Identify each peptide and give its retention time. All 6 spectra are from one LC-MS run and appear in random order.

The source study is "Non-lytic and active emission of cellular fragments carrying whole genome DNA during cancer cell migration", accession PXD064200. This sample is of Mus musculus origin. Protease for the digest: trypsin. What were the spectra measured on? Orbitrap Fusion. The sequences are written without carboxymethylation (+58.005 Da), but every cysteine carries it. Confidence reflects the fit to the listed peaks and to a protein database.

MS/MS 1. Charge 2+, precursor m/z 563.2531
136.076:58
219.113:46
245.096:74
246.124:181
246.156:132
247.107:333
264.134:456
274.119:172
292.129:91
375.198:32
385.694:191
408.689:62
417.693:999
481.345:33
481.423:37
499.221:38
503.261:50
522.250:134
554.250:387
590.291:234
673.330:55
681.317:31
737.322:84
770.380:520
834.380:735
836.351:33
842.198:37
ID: QYPM[+15.9949]SQEAR (99%)
Labelled peaks: 417.69 = y7++, 834.38 = y7, 770.38 = y7-CH4SO, 264.13 = a2, 554.25 = parent-H2O++, 590.29 = y5, 385.69 = y7-CH4SO++, 274.12 = b2-H2O, 246.16 = y2, 292.13 = b2, 737.32 = y6, 245.10 = internal PM[+15.9949], 408.69 = y7-H2O++, 136.08 = immonium Y, 673.33 = y6-CH4SO, 503.26 = y4, 499.22 = y8++, 375.20 = y3
tR = 32.8 min

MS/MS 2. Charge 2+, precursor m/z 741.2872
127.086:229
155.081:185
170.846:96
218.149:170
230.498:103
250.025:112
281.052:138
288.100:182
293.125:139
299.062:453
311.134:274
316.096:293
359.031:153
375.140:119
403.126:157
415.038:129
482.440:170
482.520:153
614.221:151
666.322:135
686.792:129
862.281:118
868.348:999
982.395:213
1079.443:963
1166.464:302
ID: GPCSPNPCYNDAK (99%)
Labelled peaks: 868.35 = y7, 1079.44 = y9, 1166.46 = y10, 316.10 = b3, 127.09 = a2, 982.40 = y8, 155.08 = b2, 288.10 = a3, 218.15 = y2, 403.13 = b4, 614.22 = b6
tR = 57.1 min

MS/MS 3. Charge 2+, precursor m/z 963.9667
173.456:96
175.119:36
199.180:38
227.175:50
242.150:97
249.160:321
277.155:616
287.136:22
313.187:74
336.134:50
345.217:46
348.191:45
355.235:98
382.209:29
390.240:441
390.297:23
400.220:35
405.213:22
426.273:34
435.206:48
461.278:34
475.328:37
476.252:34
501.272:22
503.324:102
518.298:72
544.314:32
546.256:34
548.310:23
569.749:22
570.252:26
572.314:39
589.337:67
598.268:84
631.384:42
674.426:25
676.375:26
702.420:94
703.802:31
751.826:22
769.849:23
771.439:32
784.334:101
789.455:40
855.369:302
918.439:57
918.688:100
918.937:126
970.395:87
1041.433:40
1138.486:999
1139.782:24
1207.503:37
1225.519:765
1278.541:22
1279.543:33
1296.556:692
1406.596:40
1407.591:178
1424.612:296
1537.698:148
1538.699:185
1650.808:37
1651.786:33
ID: LYILQASPADAGEYVCR (99%)
Labelled peaks: 1138.49 = y10, 1225.52 = y11, 1296.56 = y12, 277.16 = b2, 390.24 = b3, 249.16 = a2, 855.37 = y7, 1424.61 = y13, 1538.70 = y14 iso1, 1407.59 = y13-NH3, 1537.70 = y14, 503.32 = b4, 784.33 = y6, 355.24 = internal ILQ, 242.15 = internal LQ, 702.42 = b6, 970.40 = y8, 598.27 = y4, 313.19 = internal LQA, 518.30 = internal YILQ, 227.18 = internal IL, 336.13 = y2, 435.21 = y3, 631.38 = b5, 1406.60 = y13-H2O, 1041.43 = y9, 789.46 = b7, 199.18 = internal IL-CO, 475.33 = a4, 1207.50 = y11-H2O, 175.12 = y1, 400.22 = internal LQAS, 426.27 = internal ILQA, 1279.54 = y12-H2O iso1, 771.44 = b7-H2O, 703.80 = y13-H2O++, 570.25 = y10++ iso1, 674.43 = a6, 1278.54 = y12-H2O, 569.75 = y10++, 287.14 = internal QAS
tR = 114.0 min

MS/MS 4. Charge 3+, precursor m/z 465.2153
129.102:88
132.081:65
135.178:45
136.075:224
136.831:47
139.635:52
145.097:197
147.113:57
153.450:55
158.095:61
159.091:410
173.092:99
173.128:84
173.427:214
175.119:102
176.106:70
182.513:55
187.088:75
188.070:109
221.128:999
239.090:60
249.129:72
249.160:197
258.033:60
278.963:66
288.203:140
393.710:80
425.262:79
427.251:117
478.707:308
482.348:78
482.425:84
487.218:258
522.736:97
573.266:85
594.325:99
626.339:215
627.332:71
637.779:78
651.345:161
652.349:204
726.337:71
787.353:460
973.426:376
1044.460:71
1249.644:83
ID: TFTAWCNSHLR (99%)
Labelled peaks: 221.13 = a2, 787.35 = y6, 159.09 = immonium W, 973.43 = y7, 478.71 = y7-NH3++, 487.22 = y7++, 626.34 = y5, 145.10 = internal TA-CO, 288.20 = y2, 175.12 = y1, 173.09 = internal TA, 522.74 = y8++, 573.27 = y9++, 425.26 = y3, 1044.46 = y8, 158.10 = y1-NH3
tR = 81.8 min

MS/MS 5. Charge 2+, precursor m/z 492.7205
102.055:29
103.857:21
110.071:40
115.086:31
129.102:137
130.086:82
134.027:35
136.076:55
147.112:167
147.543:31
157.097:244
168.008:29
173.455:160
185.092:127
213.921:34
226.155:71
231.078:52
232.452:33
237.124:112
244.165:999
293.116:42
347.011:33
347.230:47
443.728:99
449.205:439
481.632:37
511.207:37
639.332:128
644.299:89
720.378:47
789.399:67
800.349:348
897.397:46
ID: SPCYETVK (98%)
Labelled peaks: 449.21 = y7++, 800.35 = y6, 157.10 = a2, 147.11 = y1, 129.10 = y1-H2O, 639.33 = y5, 185.09 = b2, 130.09 = y1-NH3, 136.08 = immonium Y, 347.23 = y3, 897.40 = y7, 102.06 = immonium E
tR = 50.4 min

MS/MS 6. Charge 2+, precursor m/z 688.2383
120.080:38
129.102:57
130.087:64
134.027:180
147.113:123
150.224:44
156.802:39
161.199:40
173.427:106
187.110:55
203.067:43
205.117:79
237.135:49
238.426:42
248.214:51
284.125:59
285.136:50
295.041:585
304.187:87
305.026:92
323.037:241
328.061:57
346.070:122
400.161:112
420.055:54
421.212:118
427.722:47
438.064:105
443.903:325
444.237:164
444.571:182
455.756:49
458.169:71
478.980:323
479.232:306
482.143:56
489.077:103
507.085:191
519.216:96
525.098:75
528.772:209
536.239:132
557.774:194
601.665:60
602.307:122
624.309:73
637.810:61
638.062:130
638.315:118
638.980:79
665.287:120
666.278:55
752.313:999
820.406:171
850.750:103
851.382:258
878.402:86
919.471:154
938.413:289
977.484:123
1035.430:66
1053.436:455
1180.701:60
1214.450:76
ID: CCDSVSEDCIK (99%)
Labelled peaks: 752.31 = y6, 295.04 = a2, 1053.44 = y9, 938.41 = y8, 851.38 = y7, 323.04 = b2, 507.09 = b4-H2O, 134.03 = a1, 536.24 = y4, 147.11 = y1, 665.29 = y5, 421.21 = y3, 438.06 = b3, 519.22 = y4-NH3, 305.03 = b2-H2O, 1214.45 = y10, 525.10 = b4, 1035.43 = y9-H2O, 130.09 = y1-NH3, 129.10 = y1-H2O, 187.11 = internal SV, 420.06 = b3-H2O, 203.07 = internal DS
tR = 70.4 min